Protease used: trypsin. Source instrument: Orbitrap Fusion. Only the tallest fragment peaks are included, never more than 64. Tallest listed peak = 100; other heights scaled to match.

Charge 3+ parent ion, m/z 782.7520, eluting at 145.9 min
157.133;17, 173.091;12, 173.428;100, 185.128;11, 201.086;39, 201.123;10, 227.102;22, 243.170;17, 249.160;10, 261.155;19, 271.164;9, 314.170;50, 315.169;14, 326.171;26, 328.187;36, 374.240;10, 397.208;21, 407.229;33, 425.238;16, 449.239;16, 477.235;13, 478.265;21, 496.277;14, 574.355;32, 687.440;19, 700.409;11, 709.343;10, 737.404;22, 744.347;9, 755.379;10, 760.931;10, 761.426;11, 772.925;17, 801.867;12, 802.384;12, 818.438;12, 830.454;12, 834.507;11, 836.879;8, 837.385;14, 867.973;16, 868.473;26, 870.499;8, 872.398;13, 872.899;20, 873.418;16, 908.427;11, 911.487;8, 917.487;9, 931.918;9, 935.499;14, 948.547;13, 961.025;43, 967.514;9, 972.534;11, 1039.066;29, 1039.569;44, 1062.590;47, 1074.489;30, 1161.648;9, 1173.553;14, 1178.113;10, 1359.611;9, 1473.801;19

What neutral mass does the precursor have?
In daltons, 2345.234, from (m/z − 1.00728) × 3.

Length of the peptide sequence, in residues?
A total of 21 residues.

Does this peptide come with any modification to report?
No, none to report.

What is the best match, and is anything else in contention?
AELYPEVAPNTVNNFISLINK (0.99)

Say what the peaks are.
b3+ 314.170; y9+ 1062.590; b2+ 201.086; y5+ 574.355; internal PEV 326.171; y13++ 737.404; internal PEVA 397.208; y13+ 1473.801; y6+ 687.440; y2+ 261.155; y14++ 772.925; a4+ 449.239; y17++ 935.499; y8+ 948.547; b4+ 477.235; a2+ 173.091; y7+ 834.507; y3+ 374.240; y10+ 1161.648